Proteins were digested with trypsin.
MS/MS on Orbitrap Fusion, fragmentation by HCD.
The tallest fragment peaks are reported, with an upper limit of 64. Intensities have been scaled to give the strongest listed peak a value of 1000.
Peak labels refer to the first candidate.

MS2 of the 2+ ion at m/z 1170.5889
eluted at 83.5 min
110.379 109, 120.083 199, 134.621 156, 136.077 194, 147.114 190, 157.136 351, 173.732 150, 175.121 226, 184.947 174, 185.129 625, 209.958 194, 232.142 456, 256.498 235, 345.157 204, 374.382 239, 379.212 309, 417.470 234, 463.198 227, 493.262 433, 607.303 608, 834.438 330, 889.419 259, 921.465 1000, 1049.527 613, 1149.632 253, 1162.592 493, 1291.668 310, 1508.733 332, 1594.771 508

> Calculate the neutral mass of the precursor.
M = (m/z − 1.00728) × 2 = 2339.163 Da.

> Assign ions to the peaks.
Imm-F 120.083; a2 157.136; y1 175.121; b2 185.129; y2 232.142; y3 379.212; internal SNNF 463.198; y4 493.262; y5 607.303; y7 834.438; y8 921.465; y9 1049.527; y10 1162.592; y11 1291.668; y14 1594.771

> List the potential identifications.
AIVSNNFSTDELQSNLNNFGR, highly likely

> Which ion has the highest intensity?
m/z 921.465 represents y8, namely the last 8 residues (SNLNNFGR), charge 1+.

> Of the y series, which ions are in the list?
y1, y2, y3, y4, y5, y7, y8, y9, y10, y11 and y14.

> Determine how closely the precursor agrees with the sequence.
The theoretical m/z is 1170.5644, which gives an error of +20.9 ppm.